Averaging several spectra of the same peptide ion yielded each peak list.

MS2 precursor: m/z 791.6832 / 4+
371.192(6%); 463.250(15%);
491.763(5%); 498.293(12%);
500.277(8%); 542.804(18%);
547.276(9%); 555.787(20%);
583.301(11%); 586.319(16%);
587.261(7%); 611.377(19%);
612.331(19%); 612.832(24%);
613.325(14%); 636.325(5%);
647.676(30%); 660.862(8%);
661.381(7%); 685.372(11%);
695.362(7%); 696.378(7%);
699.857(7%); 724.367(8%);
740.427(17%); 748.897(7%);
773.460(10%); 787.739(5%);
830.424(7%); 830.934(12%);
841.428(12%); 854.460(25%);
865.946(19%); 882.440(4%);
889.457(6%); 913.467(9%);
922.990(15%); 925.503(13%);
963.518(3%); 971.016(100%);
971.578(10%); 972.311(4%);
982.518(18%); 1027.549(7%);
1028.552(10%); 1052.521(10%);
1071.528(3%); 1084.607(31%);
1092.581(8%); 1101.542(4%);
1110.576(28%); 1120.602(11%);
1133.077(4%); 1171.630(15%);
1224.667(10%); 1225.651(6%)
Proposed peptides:
- RVEILENAGQLPLAYVTAVTHGLTEIAER (90%)
PTMs: none
Monoisotopic mass: 3162.7037 Da
Share of listed intensity explained: 64%
Bonds covered: 13 of 28
Order not shown by the fragments: R1-I4, V16-A18, V19-R29
Assignments:
  463.25 b8++
  491.76 b9++
  498.29 b4
  547.28 b10-NH3++
  555.79 b10++
  611.38 b5
  612.33 b11++
  612.83 b11++ isotope
  613.33 y11++
  647.68 y18+++
  660.86 b12++
  685.37 y19+++
  740.43 b6
  748.90 y14++
  830.42 y15++
  830.93 y15++ isotope
  854.46 b7
  865.95 y16++
  889.46 y25+++
  913.47 y17-H2O++
  925.50 b8
  971.02 y18++
  982.52 b9
  1027.55 y19++
  1092.58 b10-H2O
  1110.58 b10
  1225.65 y11

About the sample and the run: The sample was prepared from Zea mays. Tandem mass spectra were obtained by CID.